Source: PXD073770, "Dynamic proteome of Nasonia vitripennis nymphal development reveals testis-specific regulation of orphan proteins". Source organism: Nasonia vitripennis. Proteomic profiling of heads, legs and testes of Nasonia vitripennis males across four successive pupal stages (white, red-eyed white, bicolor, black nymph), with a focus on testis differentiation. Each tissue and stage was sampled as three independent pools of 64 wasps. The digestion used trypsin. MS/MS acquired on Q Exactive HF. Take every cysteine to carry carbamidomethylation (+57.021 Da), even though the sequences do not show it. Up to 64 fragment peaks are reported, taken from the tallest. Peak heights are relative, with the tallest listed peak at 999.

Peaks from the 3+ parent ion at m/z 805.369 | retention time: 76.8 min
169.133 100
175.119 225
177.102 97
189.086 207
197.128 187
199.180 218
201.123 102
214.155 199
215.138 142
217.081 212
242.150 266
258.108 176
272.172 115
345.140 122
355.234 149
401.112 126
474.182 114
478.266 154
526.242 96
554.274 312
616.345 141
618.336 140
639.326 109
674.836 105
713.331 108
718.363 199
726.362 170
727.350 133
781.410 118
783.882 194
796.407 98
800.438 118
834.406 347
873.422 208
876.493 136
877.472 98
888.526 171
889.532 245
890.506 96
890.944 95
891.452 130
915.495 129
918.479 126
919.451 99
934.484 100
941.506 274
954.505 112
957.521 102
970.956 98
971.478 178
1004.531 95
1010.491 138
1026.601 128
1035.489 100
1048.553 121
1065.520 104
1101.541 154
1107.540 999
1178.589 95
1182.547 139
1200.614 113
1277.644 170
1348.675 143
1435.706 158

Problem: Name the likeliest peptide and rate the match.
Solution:
  SEQECLTMSAGLPHFTVGYMR (secure, 99%)

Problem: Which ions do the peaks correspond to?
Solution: y9 (1107.540); y15^2 (834.406); y9^2 (554.274); AGL internal (242.150); y1 (175.119); b2 (217.081); y7 (873.422); a2 (189.086); y13^2 (718.363); y14^2 (783.882); LT-18 internal (197.128); EQ internal (258.108); y11 (1277.644); y6 (726.362); y13 (1435.706); y12 (1348.675); LT internal (215.138); y8 (1010.491); y16^2+i (891.452); b3 (345.140); b4 (474.182); y11^2 (639.326); y12^2 (674.836); TV internal (201.123); y18^2 (1035.489); y17^2 (970.956); y4 (526.242); y16^2 (890.944)

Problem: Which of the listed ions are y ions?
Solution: y1, y4, y6, y7, y8, y9, y11, y12, y13, y14, y15, y16, y17 and y18.

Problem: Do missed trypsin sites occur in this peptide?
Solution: None were missed.